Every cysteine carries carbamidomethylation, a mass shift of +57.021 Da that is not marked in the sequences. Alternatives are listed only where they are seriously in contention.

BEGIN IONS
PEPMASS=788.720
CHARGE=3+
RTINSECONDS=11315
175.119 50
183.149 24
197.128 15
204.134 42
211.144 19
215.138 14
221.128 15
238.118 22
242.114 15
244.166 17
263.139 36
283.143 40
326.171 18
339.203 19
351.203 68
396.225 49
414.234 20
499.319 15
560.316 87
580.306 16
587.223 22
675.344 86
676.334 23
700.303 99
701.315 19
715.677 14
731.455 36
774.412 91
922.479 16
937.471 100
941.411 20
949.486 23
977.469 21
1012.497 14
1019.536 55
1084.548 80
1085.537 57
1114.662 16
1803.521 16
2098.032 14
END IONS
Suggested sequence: YDGNHIPGSPLQFYVDAINSR picked at isotope +1
Confidence in the match: 90%
Mods: none | Calculated monoisotopic mass: 2362.1342 Da | Intensity explained: 54% | From protein: Filamin-C (FLNC, Q14315) | Protein positions: 1840-1860
Assigned peaks:
175.119	y1
560.316	y5
675.344	y6
774.412	y7
937.471	y8
1084.548	y9
587.223	b5
700.303	b6
941.411	b9
183.149	internal IP-CO
211.144	internal IP
242.114	internal PGS
263.139	internal YV
339.203	internal PLQ
580.306	internal PGSPLQ

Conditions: The sample was sourced from Homo sapiens. Conditions of this sample: material: colon mucosa biopsy (sigmoid); clinical group: ulcerative colitis (non-inflamed tissue); method: nanoLC C18, Q Exactive Plus, positive DDA, label-free. Digest: trypsin. Fragmentation method: HCD.